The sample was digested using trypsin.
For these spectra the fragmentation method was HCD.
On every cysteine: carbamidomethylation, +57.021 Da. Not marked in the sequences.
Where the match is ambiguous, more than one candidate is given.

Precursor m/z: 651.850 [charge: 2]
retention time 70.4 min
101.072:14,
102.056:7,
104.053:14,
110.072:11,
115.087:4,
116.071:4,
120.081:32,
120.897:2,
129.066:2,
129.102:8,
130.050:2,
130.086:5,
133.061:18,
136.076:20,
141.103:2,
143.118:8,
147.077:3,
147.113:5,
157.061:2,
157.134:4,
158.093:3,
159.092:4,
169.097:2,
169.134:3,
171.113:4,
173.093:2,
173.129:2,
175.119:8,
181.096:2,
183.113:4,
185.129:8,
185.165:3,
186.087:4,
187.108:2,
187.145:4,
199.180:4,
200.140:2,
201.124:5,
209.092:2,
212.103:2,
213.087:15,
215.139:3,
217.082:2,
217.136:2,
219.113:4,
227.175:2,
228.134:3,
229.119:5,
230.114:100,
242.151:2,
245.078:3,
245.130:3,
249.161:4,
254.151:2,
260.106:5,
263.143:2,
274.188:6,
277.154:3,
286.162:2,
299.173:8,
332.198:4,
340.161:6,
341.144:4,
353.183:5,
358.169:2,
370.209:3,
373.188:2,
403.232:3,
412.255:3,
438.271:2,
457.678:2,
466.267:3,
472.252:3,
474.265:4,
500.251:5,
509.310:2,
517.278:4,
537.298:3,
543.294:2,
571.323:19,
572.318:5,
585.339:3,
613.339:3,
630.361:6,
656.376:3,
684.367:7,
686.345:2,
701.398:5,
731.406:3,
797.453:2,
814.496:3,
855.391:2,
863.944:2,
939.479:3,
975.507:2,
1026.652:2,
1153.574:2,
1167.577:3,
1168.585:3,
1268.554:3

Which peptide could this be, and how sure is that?
LAFANLALMQPN (secure)

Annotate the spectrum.
133.061 → y1
230.114 → y2
358.169 → y3
185.129 → b2
332.198 → b3
403.232 → b4
517.278 → b5
630.361 → b6
701.398 → b7
212.103 → y2-H2O
213.087 → y2-NH3
340.161 → y3-H2O
341.144 → y3-NH3
500.251 → b5-NH3
613.339 → b6-NH3
684.367 → b7-NH3
797.453 → b8-NH3
157.134 → a2
158.093 → AN-CO internal
186.087 → AN internal
200.140 → NL-CO internal
217.136 → LM-CO internal
219.113 → AF internal
228.134 → NL internal
245.130 → LM internal
260.106 → MQ internal
299.173 → ANL internal
370.209 → ANLA internal
373.188 → LMQ internal
412.255 → NLAL internal
101.072 → imm. Q
104.053 → imm. M
120.081 → imm. F

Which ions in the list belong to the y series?
y1, y2 and y3.

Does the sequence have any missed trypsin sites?
None.

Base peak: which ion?
Assignment for m/z 230.114: y2, i.e. the last 2 residues (PN), charge 1+.